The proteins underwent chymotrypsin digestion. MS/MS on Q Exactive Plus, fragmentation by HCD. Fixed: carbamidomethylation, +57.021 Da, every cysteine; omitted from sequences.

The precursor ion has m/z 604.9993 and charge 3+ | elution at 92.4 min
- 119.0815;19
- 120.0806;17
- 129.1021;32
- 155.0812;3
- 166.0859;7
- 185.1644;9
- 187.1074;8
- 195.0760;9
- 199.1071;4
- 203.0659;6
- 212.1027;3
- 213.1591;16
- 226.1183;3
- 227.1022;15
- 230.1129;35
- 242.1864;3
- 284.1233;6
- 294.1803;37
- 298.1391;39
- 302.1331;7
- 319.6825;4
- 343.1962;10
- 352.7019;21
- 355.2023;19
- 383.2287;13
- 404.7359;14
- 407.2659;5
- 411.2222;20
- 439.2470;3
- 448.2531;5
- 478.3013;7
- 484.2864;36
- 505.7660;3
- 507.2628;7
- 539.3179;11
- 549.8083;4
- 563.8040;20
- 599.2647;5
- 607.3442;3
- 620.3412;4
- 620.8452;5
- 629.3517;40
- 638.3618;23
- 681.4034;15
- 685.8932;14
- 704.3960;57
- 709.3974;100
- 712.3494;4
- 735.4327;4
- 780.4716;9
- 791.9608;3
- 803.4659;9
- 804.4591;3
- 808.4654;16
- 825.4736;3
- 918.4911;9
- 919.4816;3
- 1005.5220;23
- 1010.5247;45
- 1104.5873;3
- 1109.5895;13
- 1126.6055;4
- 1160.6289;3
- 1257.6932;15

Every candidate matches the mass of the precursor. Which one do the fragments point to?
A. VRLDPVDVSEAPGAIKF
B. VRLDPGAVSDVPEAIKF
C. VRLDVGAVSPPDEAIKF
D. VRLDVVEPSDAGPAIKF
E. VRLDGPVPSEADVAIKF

Option: B; peptide: VRLDPGAVSDVPEAIKF.

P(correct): 0.99
Fragment matches:
166.0859: y1
294.1803: y2
407.2659: y3
478.3013: y4
607.3442: y5
704.3960: y6
352.7019: y6 2+
803.4659: y7
918.4911: y8
1005.5220: y9
1104.5873: y10
484.2864: b4
638.3618: b6
319.6825: b6 2+
709.3974: b7
355.2023: b7 2+
808.4654: b8
404.7359: b8 2+
448.2531: b9 2+
1010.5247: b10
505.7660: b10 2+
1109.5895: b11
120.0806: b2-NH3 2+
439.2470: b9-H2O 2+
681.4034: a7
780.4716: a8
155.0812: internal PG
187.1074: internal VS
199.1071: internal PE-CO
203.0659: internal SD
226.1183: internal PGA
227.1022: internal PE
242.1864: internal IK
284.1233: internal VSD-H2O
298.1391: internal PEA
302.1331: internal VSD
411.2222: internal PEAI
539.3179: internal PEAIK